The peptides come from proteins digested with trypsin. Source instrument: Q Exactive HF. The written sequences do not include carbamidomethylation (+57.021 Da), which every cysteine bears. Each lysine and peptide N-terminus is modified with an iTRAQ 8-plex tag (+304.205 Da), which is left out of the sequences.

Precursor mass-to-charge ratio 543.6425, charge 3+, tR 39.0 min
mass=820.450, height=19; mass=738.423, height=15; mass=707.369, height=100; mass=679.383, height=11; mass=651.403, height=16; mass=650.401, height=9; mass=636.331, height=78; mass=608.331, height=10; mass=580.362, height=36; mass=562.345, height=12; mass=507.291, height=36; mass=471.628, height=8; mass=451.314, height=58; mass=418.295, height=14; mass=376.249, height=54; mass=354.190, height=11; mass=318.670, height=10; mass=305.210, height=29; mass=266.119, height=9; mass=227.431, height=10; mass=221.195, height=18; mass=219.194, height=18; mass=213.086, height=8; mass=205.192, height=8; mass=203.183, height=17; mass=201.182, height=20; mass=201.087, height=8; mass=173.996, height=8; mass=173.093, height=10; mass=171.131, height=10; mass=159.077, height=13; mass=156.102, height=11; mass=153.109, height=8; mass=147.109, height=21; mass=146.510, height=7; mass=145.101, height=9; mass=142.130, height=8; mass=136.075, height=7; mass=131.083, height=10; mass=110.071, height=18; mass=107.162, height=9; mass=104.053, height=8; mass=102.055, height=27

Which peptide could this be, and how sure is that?
AMEALASAEK (confident)

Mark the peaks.
y1 at 451.314 | y2 at 580.362 | y3 at 651.403 | y4 at 738.423 | b1 at 376.249 | b2 at 507.291 | b3 at 636.331 | b4 at 707.369 | b5 at 820.450 | y2-H2O at 562.345 | a3 at 608.331 | int. AS-CO at 131.083 | int. AS at 159.077 | int. EA-CO at 173.093 | int. EA at 201.087 | immonium E at 102.055 | immonium M at 104.053 | cleaved tag at 305.210

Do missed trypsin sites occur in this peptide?
Count: 0.

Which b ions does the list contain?
b1, b2, b3, b4 and b5.

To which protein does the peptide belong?
Ribosome-binding protein 1 (RRBP1, A0A452FQ35), residues 1175 to 1184.

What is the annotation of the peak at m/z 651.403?
The ion y3 accounts for m/z 651.403: the last 3 residues (AEK), charge 1+.